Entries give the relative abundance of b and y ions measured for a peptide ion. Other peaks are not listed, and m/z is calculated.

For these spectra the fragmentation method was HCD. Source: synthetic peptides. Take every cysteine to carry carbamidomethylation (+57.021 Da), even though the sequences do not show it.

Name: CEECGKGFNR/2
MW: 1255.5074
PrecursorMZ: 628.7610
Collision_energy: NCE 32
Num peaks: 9
175.119 43 y1
290.081 74 b2
419.123 56 b3
484.224 26 y8++
493.252 100 y4
548.746 28 y9++
678.368 61 y6
838.399 88 y7
967.441 83 y8

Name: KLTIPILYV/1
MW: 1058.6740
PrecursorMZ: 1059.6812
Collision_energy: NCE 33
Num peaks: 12
118.086 3 y1
242.186 17 b2
281.150 12 y2
343.234 15 b3
394.234 18 y3
456.318 80 b4
553.371 11 b5
604.370 100 y5
666.455 35 b6
717.455 6 y6
779.539 36 b7
942.602 18 b8

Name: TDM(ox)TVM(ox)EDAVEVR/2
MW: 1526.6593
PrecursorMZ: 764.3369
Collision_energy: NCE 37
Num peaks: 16
175.119 52 y1
217.082 37 b2
274.187 95 y2
364.117 41 b3
403.230 42 y3
465.165 15 b4
482.724 4 y8++
502.298 22 y4
532.258 3 y9++
564.233 3 b5
573.336 100 y5
688.362 56 y6
817.405 71 y7
964.440 62 y8
1063.509 21 y9
1164.557 14 y10

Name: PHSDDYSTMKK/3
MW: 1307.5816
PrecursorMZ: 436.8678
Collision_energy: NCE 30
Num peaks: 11
147.113 26 y1
235.119 52 b2
275.208 38 y2
276.606 8 b5++
406.248 14 y3
436.713 9 y7++
507.296 40 y4
552.205 100 b5
594.328 40 y5
606.272 11 y10++
715.268 13 b6

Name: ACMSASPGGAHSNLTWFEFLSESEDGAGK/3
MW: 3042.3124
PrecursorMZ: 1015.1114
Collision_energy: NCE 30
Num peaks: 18
147.113 8 y1
204.134 26 y2
232.075 100 b2
275.171 12 y3
332.193 60 y4
363.116 5 b3
447.220 28 y5
450.148 4 b4
576.262 16 y6
663.294 41 y7
792.337 29 y8
879.369 89 y9
992.453 50 y10
1139.521 38 y11
1218.559 7 y23++
1268.564 23 y12
1297.593 7 y25++
1415.633 14 y13

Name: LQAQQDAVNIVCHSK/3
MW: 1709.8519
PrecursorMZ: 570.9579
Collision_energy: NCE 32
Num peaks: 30
147.113 8 y1
234.145 13 y2
242.150 71 b2
313.187 17 b3
315.655 5 y5++
371.204 29 y3
372.197 6 y6++
429.219 10 y7++
441.246 9 b4
478.753 6 y8++
514.271 1 y9++
531.234 57 y4
569.304 5 b5
571.785 4 y10++
630.303 90 y5
635.814 17 y11++
684.331 23 b6
699.843 5 y12++
735.362 48 y13++
743.387 35 y6
755.368 23 b7
782.880 2 b14++
799.391 6 y14++
854.437 6 b8
857.430 100 y7
956.498 28 y8
968.480 8 b9
1027.535 20 y9
1142.562 20 y10
1270.621 16 y11

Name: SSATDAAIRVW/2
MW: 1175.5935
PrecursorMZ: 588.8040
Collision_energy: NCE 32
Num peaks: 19
175.071 23 b2
205.097 18 y1
246.108 11 b3
304.166 8 y2
347.156 9 b4
437.225 2 b9++
460.267 36 y3
462.183 4 b5
533.220 3 b6
573.351 47 y4
604.257 3 b7
644.388 77 y5
715.425 95 y6
830.452 100 y7
873.442 17 b9
931.500 79 y8
972.511 11 b10
1002.537 31 y9
1089.569 2 y10

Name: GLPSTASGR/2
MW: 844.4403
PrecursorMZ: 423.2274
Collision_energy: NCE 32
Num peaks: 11
171.113 8 b2
175.119 5 y1
232.140 2 y2
246.132 1 y5++
268.166 1 b3
319.172 10 y3
338.175 71 y7++
390.210 20 y4
491.257 61 y5
578.289 100 y6
675.342 62 y7

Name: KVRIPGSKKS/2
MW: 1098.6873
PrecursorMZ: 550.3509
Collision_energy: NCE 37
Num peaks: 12
106.050 7 y1
234.145 62 y2
369.735 4 b7++
384.272 17 b3
433.782 26 b8++
497.356 14 b4
497.830 28 b9++
603.346 6 y6
651.430 9 b6
716.430 4 y7
738.462 27 b7
866.557 100 b8

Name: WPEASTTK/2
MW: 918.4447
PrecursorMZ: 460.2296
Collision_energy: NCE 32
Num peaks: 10
147.113 8 y1
248.160 8 y2
284.139 2 b2
349.208 8 y3
367.190 34 y7++
413.182 1 b3
436.240 13 y4
507.277 36 y5
636.320 23 y6
733.373 100 y7

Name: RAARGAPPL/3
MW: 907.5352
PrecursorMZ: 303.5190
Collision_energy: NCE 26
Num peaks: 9
228.146 1 b2
229.155 2 y2
256.656 4 b5++
292.175 100 b6++
299.183 1 b3
326.207 1 y3
340.701 14 b7++
341.206 4 y7++
389.228 1 b8++

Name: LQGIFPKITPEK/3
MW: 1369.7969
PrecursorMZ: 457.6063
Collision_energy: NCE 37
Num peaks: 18
147.113 39 y1
187.108 1 y3++
242.150 17 b2
276.155 13 y2
299.171 31 b3
358.221 6 y6++
373.208 100 y3
406.747 41 y7++
474.256 43 y4
480.282 16 y8++
536.824 1 y9++
565.334 6 y10++
587.340 38 y5
715.435 20 y6
812.488 65 y7
959.556 14 y8
1072.640 1 y9
1129.662 1 y10

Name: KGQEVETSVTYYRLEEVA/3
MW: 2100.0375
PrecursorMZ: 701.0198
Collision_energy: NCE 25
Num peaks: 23
189.123 13 y2
318.166 3 y3
430.211 2 b8++
479.746 2 b9++
521.764 4 y8++
530.269 15 b10++
542.293 4 b5
665.338 6 y11++
671.336 11 b6
716.394 3 y6
771.383 6 b13++
772.384 5 b7
827.925 5 b14++
859.416 9 b8
879.457 9 y7
892.447 27 b15++
956.968 100 b16++
958.468 12 y16++
958.484 12 b9
1006.502 17 b17++
1042.520 10 y8
1059.532 4 b10
1143.568 9 y9